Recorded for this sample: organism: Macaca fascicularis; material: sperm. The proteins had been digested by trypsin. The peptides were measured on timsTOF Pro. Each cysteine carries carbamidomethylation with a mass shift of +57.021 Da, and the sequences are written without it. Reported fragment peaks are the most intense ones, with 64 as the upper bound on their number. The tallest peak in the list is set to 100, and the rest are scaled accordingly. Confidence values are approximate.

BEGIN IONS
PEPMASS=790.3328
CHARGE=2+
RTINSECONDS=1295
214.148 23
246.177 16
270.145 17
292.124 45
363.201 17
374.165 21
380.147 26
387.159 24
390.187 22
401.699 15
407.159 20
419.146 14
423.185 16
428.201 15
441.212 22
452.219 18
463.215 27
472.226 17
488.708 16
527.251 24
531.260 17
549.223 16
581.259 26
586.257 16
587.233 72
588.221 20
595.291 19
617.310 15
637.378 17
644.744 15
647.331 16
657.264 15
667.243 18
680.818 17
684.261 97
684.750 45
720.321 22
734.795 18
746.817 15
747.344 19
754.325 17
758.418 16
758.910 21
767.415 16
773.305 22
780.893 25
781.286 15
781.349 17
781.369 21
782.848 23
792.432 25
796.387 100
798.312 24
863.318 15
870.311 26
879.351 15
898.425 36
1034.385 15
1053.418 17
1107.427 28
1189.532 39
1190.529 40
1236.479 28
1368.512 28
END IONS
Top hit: LVMEGYNWCHDR
P(correct): 80%
Lower-ranked matches: other [20%]
Precursor neutral mass: 1578.651 Da
Assigned peaks: 684.261: y10^2+ | 587.233: y4 | 1236.479: y9 | 1107.427: y8 | 870.311: y6-NH3 | 773.305: y5 | 781.349: p-H2O^2+